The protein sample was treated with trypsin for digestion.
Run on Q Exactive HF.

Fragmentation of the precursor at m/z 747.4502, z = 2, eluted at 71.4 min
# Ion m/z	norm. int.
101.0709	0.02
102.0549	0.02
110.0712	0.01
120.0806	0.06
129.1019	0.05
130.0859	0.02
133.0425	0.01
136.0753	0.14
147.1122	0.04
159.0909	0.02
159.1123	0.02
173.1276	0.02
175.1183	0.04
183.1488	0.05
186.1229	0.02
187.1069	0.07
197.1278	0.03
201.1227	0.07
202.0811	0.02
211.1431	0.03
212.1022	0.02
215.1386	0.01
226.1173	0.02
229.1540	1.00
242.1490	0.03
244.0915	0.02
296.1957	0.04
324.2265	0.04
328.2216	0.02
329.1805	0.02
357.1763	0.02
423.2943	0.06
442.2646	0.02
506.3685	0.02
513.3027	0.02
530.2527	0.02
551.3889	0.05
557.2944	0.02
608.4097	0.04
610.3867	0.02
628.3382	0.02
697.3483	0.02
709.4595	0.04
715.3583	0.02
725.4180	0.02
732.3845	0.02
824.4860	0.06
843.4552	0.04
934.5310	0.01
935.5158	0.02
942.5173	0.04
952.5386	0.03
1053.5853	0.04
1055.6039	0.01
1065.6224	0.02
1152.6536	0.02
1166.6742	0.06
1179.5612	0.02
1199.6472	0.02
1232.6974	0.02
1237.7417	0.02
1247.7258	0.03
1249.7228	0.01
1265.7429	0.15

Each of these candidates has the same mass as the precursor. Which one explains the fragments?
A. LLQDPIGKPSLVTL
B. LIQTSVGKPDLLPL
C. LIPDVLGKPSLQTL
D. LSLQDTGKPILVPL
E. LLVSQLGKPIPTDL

D (LSLQDTGKPILVPL). In terms of matched b and y ions, the counts are 0 for A, 3 for B, 1 for C, 10 for D and 0 for E.

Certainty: confident
Interpreted peaks: imm. Q (101.0709), a2 (173.1276), internal-GK (186.1229), internal-VP (197.1278), b2 (201.1227), y2-H2O (211.1431), y2 (229.1540), internal-LQ (242.1490), internal-QD (244.0915), b3-H2O (296.1957), internal-PIL (324.2265), y3 (328.2216), internal-SLQ (329.1805), internal-LQD (357.1763), y4-H2O (423.2943), b4 (442.2646), b5 (557.2944), b7-H2O (697.3483), b7 (715.3583), b8 (843.4552), b10 (1053.5853), b11 (1166.6742), a12 (1237.7417), b12-H2O (1247.7258), b12 (1265.7429)